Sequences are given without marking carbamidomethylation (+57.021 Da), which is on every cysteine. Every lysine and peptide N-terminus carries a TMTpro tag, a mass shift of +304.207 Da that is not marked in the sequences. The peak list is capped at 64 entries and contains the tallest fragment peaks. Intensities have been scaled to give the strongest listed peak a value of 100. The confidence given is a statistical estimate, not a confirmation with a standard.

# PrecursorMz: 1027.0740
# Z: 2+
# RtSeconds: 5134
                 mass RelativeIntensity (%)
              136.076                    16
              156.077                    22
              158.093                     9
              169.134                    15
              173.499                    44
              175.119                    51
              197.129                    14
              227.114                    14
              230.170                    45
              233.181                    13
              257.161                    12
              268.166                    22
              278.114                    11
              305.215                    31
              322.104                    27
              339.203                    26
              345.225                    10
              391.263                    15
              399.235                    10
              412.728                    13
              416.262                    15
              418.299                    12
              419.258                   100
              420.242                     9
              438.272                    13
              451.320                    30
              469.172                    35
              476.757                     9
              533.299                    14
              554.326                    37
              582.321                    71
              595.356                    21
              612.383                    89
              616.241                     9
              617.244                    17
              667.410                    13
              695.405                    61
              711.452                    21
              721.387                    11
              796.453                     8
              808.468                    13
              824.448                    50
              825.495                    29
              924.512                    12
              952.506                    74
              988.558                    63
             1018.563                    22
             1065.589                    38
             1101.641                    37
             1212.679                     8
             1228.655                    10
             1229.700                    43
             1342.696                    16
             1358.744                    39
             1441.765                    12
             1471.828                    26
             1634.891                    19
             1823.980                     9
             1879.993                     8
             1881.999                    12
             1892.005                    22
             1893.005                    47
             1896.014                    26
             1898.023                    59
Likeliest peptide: NYLEQIYNVPVAAVR (high, 99%)
Modifications: only the fixed ones; Cleavages seen: 12 of 14; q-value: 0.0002; Source protein: Large ribosomal subunit protein uL23m (Mrpl23, Q63750); Position in protein: 55-69; Taxon: Rattus norvegicus; Measured neutral mass: 2052.133 Da; Residues whose order the peaks leave open: P10-V11, A13-V14
Peak labels:
ion	m/z
y1 +R	175.119
y3 +AV	345.225
y4 +A	416.262
y6 +PV	612.383
y7 +V	711.452
y8 +N	825.495
y9 +Y	988.558
y10 +I	1101.641
y11 +Q	1229.700
y12 +E	1358.744
y13 +L	1471.828
y14 +Y	1634.891
b1 +N	419.258
b2 +Y	582.321
b3 +L	695.405
b4 +E	824.448
b5 +Q	952.506
b6 +I	1065.589
b7 +Y	1228.655
b8 +N	1342.696
b9 +V	1441.765
y1-NH3	158.093
y2-NH3	257.161
y4-NH3	399.235
y6-NH3	595.356
y8-NH3	808.468
y11-NH3	1212.679
a1	391.263
a2	554.326
a3	667.410
a4	796.453
a5	924.512
precursor-NH3^2+	1018.563
int VP-CO	169.134
int VP	197.129
int PVA	268.166
int YN	278.114
int PVAA	339.203
int PVAAV	438.272
Imm-Y	136.076
tag ion	305.215

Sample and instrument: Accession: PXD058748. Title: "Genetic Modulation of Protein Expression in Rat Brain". Sample organism: Rattus norvegicus. The sample: material: whole brain. The sample was digested using trypsin. Setup: Orbitrap Fusion, HCD.